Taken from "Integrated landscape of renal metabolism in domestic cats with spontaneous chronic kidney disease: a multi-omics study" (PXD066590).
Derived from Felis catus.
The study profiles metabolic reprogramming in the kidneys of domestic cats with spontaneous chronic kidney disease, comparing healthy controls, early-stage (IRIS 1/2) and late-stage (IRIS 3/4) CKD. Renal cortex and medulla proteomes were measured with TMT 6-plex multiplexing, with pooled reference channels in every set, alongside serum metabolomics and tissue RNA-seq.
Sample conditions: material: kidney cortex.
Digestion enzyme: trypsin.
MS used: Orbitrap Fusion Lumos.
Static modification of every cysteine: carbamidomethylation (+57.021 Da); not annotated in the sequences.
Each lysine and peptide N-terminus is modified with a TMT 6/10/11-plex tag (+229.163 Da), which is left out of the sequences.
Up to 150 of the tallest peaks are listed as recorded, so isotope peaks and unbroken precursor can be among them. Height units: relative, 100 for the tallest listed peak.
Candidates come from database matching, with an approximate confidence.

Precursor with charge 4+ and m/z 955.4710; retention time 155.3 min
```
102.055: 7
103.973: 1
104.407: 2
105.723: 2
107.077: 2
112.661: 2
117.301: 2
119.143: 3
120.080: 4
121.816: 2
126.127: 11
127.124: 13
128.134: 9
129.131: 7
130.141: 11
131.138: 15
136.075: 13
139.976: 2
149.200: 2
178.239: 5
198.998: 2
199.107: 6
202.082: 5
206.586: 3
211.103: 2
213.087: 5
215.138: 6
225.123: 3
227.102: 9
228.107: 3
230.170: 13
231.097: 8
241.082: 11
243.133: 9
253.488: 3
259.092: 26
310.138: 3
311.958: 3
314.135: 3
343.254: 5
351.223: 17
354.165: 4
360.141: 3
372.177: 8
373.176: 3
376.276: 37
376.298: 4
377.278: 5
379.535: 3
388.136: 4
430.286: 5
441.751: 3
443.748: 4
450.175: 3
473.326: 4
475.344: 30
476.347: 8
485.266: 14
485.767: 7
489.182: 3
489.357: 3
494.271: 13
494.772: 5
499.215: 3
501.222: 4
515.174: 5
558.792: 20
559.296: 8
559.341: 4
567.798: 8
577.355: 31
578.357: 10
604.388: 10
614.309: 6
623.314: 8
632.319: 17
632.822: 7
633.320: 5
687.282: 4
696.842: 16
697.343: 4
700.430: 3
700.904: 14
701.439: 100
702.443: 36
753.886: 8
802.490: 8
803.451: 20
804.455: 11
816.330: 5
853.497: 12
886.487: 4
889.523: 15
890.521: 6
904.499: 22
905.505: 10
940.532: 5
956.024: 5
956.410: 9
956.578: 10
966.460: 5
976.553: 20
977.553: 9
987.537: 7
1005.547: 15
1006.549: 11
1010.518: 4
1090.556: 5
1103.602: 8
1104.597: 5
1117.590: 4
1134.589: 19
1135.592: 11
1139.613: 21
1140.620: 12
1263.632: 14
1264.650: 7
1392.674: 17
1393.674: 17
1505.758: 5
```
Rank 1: ISFPETTEEELEEIASENSDSIYSSTPEVK - secure
Modifications: only the fixed ones
Formula: C160[13C]8H262N34[15N]2O64
Calculated monoisotopic mass: 3817.8563 Da
Mass error: -0.4 ppm
Intensity explained: 71%
Cleavages seen: 18 of 29
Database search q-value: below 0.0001
Protein match: Serine-threonine kinase receptor-associated protein (STRAP, A0ABI7Z2K7)
Residues: 320-349
Residues the ladder does not order: P4-E5, E12-I22
Peak labels:
701.439,y4+
376.276,y1+
702.443,y4+ 13C
577.355,b3+
475.344,y2+
259.092,int(EE)
904.499,b6+
1139.613,y8+
976.553,y7+
803.451,b5+
1134.589,b8+
1393.674,b10+ 13C
1392.674,b10+
351.223,y4++
889.523,y6+
131.138,tag reporter
1005.547,b7+
1263.632,b9+
230.170,cleaved tag
136.075,imm(Y)
127.124,tag reporter
1140.620,y8+ 13C
804.455,b5+ 13C
241.082,int(EE-H2O)
1006.549,b7+ 13C
126.127,tag reporter
130.141,tag reporter
1135.592,b8+ 13C
905.505,b6+ 13C
604.388,y3+
578.357,b3+ 13C
977.553,a7+
128.134,tag reporter
227.102,int(PE)
243.133,int(EL)
372.177,int(EEL)
476.347,y2+ 13C
231.097,int(ET)
802.490,y5+
987.537,b7-H2O+
129.131,tag reporter
102.055,imm(E)
215.138,int(EL-CO)
199.107,int(TP)
890.521,y6+ 13C
377.278,y1+ 13C
202.082,int(NS)
343.254,b1+
213.087,int(ET-H2O)
1505.758,b11+
430.286,b2+
886.487,b6-H2O+
354.165,int(EEL-H2O)
687.282,int(PETTEE)
388.136,int(EEE)
120.080,imm(F)
501.222,int(EEEL)
559.341,b3-H2O+
489.182,int(TEEE)
360.141,int(TEE)
228.107,int(PE) 13C
225.123,int(EL-H2O)